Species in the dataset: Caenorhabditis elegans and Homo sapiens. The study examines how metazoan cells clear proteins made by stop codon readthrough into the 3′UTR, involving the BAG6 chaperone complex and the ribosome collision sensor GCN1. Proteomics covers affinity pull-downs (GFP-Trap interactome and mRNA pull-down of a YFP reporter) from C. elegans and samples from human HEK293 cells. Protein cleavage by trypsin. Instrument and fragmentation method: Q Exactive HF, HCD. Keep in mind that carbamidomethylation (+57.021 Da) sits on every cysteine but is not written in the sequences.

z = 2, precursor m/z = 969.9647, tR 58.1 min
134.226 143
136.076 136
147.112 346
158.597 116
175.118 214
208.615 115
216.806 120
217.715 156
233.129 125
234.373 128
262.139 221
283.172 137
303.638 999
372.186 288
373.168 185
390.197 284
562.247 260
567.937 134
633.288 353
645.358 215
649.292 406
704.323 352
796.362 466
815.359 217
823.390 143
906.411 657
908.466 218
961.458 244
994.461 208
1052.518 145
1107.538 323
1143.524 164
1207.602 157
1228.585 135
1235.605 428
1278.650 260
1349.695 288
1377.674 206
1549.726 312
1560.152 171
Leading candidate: FSREEFPTLQAAGDQDK 0.99
Modified residues: none | Elemental formula: C84H127N23O30 | Monoisotopic mass: 1937.9119 Da | From protein: Protein PRRC2A (PRRC2A, P48634) | Position in protein: 165-181 | Organism: Homo sapiens | Stretches of unproven order: F1-E5, P7-T8, G13-D14
Ions assigned: 147.112 -> y1 +K | 262.139 -> y2 +D | 390.197 -> y3 +Q | 562.247 -> y5 +GD | 633.288 -> y6 +A | 704.323 -> y7 +A | 649.292 -> b5 | 796.362 -> b6 +F | 994.461 -> b8 +PT | 1107.538 -> b9 +L | 1235.605 -> b10 +Q | 1377.674 -> b12 +AA | 1549.726 -> b14 +GD | 372.186 -> y3-H2O | 373.168 -> y3-NH3 | 815.359 -> y8-NH3 | 1207.602 -> a10 | 961.458 -> parent-NH3++